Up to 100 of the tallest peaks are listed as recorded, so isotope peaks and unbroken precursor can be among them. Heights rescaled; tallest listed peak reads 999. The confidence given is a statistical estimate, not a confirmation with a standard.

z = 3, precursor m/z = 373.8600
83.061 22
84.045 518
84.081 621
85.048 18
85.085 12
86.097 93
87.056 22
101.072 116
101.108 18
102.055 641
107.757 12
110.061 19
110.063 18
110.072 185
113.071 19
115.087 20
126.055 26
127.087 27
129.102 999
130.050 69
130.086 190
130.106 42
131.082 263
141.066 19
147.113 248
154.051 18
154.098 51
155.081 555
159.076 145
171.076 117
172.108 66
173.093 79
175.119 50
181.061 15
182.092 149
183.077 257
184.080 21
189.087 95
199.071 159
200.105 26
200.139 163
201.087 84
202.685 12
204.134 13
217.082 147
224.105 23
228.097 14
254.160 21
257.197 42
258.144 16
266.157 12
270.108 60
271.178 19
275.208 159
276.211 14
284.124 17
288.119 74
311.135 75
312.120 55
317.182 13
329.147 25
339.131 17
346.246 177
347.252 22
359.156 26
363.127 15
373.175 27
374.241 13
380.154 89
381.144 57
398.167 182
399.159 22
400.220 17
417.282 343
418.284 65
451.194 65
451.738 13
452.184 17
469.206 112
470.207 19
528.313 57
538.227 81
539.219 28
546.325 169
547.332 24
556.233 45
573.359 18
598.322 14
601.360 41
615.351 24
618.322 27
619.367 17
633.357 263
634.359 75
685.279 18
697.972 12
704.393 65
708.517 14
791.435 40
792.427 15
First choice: QAESASEAAKK
Conf.: 0.99
Modified residues: none | Monoisotopic mass: 1118.5568 Da | Precursor error: +1.3 ppm | Bonds covered: 9 of 10 | From protein: B-cell receptor-associated protein 31 (BCAP31, P51572) | Protein positions: 139-149 | Organism: Homo sapiens | Residues whose order the peaks leave open: Q1-A2
Assignments:
* 147.113 = y1+
* 275.208 = y2+
* 346.246 = y3+
* 417.282 = y4+
* 546.325 = y5+
* 633.357 = y6+
* 317.182 = y6++
* 704.393 = y7+
* 200.105 = b2+
* 329.147 = b3+
* 129.102 = y1-H2O+
* 130.086 = y1-NH3+
* 257.197 = y2-H2O+
* 528.313 = y5-H2O+
* 615.351 = y6-H2O+
* 451.738 = y9-H2O++
* 182.092 = b2-H2O+
* 183.077 = b2-NH3+
* 311.135 = b3-H2O+
* 312.120 = b3-NH3+
* 398.167 = b4-H2O+
* 469.206 = b5-H2O+
* 556.233 = b6-H2O+
* 685.279 = b7-H2O+
* 101.072 = a1+
* 172.108 = a2+
* 270.108 = int. AES-H2O
* 271.178 = int. AAK
* 288.119 = int. AES
* 359.156 = int. AESA
* 400.220 = int. EAAK
* 84.045 = imm(E-H2O)
* 84.081 = imm(K-NH3)
* 101.108 = imm(K)
* 102.055 = imm(E)
* 85.048 = imm(E-H2O) M+1
* 85.085 = imm(K-NH3) M+1
* 130.106 = y1-H2O+ M+1
* 184.080 = b2-NH3+ M+1
* 276.211 = y2+ M+1
* 347.252 = y3+ M+1
* 418.284 = y4+ M+1
* 470.207 = b5-H2O+ M+1
* 547.332 = y5+ M+1
* 634.359 = y6+ M+1

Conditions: The sample comes from Homo sapiens. Proteins were cut into peptides with trypsin. Fragmentation = HCD.